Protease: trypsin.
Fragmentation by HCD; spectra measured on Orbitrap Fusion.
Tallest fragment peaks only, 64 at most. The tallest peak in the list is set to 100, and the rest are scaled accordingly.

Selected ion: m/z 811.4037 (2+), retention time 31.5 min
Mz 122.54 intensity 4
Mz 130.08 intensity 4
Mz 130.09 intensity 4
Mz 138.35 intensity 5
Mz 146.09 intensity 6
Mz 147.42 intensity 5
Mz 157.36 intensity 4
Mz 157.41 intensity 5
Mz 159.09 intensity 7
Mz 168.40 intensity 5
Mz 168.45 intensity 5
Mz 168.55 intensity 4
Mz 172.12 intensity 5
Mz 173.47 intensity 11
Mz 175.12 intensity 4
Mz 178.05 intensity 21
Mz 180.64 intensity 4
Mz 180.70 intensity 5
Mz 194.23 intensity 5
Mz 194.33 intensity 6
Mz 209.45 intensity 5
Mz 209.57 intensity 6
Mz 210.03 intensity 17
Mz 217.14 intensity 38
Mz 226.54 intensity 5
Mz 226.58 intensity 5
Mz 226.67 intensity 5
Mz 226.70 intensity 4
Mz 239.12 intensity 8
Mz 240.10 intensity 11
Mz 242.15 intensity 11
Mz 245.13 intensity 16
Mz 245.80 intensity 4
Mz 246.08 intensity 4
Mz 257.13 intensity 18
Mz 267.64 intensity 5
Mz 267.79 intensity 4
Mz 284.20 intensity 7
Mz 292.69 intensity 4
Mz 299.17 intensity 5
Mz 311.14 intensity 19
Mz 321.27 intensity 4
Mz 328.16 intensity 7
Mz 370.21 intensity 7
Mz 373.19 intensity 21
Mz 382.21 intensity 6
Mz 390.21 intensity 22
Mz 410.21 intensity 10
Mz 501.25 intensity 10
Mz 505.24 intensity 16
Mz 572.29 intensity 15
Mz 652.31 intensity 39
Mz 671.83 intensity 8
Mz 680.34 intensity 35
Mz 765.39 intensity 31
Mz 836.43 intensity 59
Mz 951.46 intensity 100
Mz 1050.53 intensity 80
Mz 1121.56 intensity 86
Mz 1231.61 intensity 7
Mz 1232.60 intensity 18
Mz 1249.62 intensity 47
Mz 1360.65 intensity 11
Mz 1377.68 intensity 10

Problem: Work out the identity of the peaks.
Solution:
- y1, 175.12
- y3, 390.21
- y4, 505.24
- y5, 652.31
- y6, 765.39
- y7, 836.43
- y8, 951.46
- y9, 1050.53
- y10, 1121.56
- y11, 1249.62
- y12, 1377.68
- b2, 245.13
- b3, 373.19
- b4, 501.25
- b5, 572.29
- b11, 1232.60
- y7-17^2, 410.21
- y11-18, 1231.61
- y12-17, 1360.65
- y12-18^2, 680.34
- a2, 217.14
- int LQ, 242.15
- int QQ, 257.13
- int QAV, 299.17
- int QQA, 328.16
- int LQQ, 370.21

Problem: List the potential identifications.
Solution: MLQQAVDALFDNTR
Match probability: 0.99